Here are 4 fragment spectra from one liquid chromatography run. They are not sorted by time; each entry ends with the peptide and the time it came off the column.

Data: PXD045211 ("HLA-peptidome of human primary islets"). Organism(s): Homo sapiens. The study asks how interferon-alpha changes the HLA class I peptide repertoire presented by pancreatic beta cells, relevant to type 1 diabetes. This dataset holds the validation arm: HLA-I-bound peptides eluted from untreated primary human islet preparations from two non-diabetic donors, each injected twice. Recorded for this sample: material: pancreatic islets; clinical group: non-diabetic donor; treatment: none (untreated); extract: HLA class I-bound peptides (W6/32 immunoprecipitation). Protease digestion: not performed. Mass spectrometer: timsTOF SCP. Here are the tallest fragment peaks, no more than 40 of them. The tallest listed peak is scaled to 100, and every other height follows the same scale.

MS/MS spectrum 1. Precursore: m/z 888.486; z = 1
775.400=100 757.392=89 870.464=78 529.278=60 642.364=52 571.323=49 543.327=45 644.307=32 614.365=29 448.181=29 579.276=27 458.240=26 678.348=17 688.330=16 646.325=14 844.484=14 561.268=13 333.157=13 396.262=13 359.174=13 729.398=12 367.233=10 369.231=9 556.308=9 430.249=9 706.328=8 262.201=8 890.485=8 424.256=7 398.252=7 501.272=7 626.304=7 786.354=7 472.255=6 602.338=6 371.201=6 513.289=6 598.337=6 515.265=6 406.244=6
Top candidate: LPVGGFADL (confidence 0.99)
Fragment ions: internal GGFA = 333.157 | b4 = 367.233 | a5 = 396.262 | b5-H2O = 406.244 | b5 = 424.256 | internal PVGGF = 458.240 | internal PVGGFA = 529.278 | a6 = 543.327 | y6-H2O = 561.268 | b6 = 571.323 | y6 = 579.276 | a7 = 614.365 | b7 = 642.364 | y7 = 678.348 | a8 = 729.398 | b8 = 757.392 | y8 = 775.400 | precursor-H2O = 870.464
RT (min): 60.3

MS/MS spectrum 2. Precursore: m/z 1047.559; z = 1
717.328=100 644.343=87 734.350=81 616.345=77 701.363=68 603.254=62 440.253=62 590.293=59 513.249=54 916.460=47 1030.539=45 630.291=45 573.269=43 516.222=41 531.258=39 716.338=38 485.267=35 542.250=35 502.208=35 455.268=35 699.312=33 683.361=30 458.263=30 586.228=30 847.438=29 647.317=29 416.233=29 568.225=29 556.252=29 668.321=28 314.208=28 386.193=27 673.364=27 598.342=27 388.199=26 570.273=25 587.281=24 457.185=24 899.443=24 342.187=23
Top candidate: SLISGWGNTL (confidence 0.99)
Fragment ions: b3 = 314.208 | b5-H2O = 440.253 | b5 = 458.263 | y5-NH3 = 573.269 | y5 = 590.293 | a6 = 616.345 | y6-NH3 = 630.291 | b6 = 644.343 | y6 = 647.317 | a7 = 673.364 | b7-H2O = 683.361 | b7 = 701.363 | y7-H2O = 716.338 | y7-NH3 = 717.328 | y7 = 734.350 | y8 = 847.438 | b9-NH3 = 899.443 | b9 = 916.460 | precursor-NH3 = 1030.539
RT (min): 61.8

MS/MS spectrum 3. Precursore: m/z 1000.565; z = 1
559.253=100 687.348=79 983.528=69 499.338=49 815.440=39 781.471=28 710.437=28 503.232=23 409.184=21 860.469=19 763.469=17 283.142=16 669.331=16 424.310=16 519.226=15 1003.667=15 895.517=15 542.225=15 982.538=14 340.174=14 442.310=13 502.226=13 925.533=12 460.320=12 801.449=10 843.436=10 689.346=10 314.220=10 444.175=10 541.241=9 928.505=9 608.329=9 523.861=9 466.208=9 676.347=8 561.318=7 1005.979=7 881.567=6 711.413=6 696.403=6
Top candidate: GKKKGPNANS (confidence 0.99)
Fragment ions: internal PNA = 283.142 | b3 = 314.220 | b4 = 442.310 | b5 = 499.338 | y5 = 502.226 | y6-H2O = 541.241 | y6-NH3 = 542.225 | y6 = 559.253 | y7-H2O = 669.331 | y7 = 687.348 | b7 = 710.437 | b8-H2O = 763.469 | b8 = 781.471 | y8 = 815.440 | b9 = 895.517 | y9-H2O = 925.533 | precursor-H2O = 982.538 | precursor-NH3 = 983.528
RT (min): 16.2

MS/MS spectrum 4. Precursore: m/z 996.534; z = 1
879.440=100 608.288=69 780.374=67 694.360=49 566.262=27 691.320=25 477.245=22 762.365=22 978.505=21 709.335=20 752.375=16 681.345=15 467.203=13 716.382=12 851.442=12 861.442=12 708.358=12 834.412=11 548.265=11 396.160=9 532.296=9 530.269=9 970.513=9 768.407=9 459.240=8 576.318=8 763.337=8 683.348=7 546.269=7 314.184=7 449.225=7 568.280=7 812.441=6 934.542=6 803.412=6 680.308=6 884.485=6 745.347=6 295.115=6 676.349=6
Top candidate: GQKYMTAVV (confidence 0.99)
Fragment ions: internal YM = 295.115 | b3 = 314.184 | internal YMT = 396.160 | b4-H2O = 459.240 | internal YMTA = 467.203 | b4 = 477.245 | b5 = 608.288 | a6 = 681.345 | y6 = 683.348 | b6-H2O = 691.320 | b6 = 709.335 | a7 = 752.375 | b7-H2O = 762.365 | b7-NH3 = 763.337 | b7 = 780.374 | a8 = 851.442 | b8-H2O = 861.442 | b8 = 879.440 | precursor-H2O = 978.505
RT (min): 28.9